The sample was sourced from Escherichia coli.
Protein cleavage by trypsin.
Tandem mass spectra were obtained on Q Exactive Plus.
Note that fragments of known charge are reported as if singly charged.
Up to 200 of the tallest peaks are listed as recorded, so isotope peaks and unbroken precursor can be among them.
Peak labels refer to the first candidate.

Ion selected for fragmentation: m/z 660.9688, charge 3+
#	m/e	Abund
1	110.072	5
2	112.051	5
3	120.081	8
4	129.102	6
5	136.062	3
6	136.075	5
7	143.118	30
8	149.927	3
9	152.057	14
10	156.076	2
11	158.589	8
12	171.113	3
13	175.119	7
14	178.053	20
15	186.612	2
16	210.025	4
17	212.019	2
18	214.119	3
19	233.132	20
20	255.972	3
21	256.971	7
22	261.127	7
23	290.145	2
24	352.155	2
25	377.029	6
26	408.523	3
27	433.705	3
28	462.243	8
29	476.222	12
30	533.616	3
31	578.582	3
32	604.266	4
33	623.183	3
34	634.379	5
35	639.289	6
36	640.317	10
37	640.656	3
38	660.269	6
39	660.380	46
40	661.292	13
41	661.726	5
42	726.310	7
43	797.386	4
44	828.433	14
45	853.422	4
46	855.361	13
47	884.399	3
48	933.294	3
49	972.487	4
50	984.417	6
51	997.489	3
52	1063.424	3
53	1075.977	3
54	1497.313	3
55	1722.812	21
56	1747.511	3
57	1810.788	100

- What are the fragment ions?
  [(136.08, "Y immonium"), (143.12, "a(2)"), (171.11, "b(2)"), (175.12, "y(1)"), (290.15, "y(2)"), (433.71, "b(8)-H2O++"), (476.22, "y(3)"), (604.27, "y(14)+++"), (639.29, "y(4)"), (726.31, "y(5)"), (797.39, "b(7)"), (855.36, "y(6)"), (884.40, "b(8)"), (984.42, "y(7)"), (997.49, "b(9)"), (1810.79, "y(14)")]

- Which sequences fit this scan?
  GLPEREDSLEESYWDR
Match probability: 99%
Competing matches: -